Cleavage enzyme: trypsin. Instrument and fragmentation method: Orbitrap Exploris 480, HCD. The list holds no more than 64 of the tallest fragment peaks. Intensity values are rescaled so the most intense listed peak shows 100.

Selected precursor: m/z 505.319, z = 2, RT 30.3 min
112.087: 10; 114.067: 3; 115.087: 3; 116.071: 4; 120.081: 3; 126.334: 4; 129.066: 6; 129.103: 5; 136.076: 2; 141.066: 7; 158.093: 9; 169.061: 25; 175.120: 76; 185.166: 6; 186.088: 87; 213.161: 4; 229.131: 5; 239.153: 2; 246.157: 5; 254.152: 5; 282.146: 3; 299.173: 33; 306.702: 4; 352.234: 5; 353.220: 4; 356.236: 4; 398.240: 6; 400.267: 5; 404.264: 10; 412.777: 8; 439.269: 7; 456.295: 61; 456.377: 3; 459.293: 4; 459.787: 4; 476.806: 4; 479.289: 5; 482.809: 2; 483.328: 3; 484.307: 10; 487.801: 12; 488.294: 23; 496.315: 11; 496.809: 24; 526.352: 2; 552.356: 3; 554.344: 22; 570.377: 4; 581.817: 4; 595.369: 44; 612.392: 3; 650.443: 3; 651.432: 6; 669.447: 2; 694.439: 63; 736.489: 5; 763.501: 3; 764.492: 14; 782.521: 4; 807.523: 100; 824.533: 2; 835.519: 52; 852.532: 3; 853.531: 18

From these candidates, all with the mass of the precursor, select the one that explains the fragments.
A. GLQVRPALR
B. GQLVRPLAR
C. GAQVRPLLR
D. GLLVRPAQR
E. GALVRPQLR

B: GQLVRPLAR.

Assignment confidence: high, 99%
Peak labels:
807.523 → y7-NH3
186.088 → b2
175.120 → y1
694.439 → y6-NH3
456.295 → y4
835.519 → b8
595.369 → y5-NH3
299.173 → b3
169.061 → b2-NH3
496.809 → parent-NH3++
554.344 → b5
496.315 → parent-H2O++
404.264 → y7-NH3++
112.087 → imm R-NH3
158.093 → a2
412.777 → y7++
439.269 → y4-NH3
398.240 → b4
185.166 → internal-LV-CO
246.157 → y2
229.131 → y2-NH3
356.236 → y6++
213.161 → internal-LV
306.702 → y5++
476.806 → y8++
282.146 → b3-NH3
612.392 → y5
526.352 → a5